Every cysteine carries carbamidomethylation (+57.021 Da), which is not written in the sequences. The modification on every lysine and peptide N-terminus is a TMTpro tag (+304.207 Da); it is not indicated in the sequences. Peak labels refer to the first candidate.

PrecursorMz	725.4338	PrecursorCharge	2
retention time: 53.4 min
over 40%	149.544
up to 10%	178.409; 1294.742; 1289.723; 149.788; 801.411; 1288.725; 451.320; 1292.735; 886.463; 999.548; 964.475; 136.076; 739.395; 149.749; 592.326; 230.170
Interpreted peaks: 451.320 -> y1 +K, 592.326 -> b3 +GTE, 739.395 -> b4 +F, 886.463 -> b5 +F, 999.548 -> b6 +L
Proposed peptide: GTEFFLK - 90%
Modified residues: only the fixed ones
Calculated monoisotopic mass: 1448.8524 Da
Mass error: +0.4 ppm
Intensity explained: 5%
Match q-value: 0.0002
Protein match: Nucleus accumbens-associated protein 1 (NACC1, Q96RE7)
Stretches of unproven order: G1-E3

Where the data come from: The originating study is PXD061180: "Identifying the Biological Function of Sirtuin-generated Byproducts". This sample is of Homo sapiens origin. Sample details: strain: HCT116; material: cell lysate; extract: soluble fraction after 48-58 °C heat gradient; multiplexed treatments: water control, O-acetyl-ADP-ribose, ADP-ribose, nicotinamide, NAD, AMP (1 mM each). Proteins were proteolysed with trypsin. Spectra were recorded on Orbitrap Fusion Lumos using HCD fragmentation.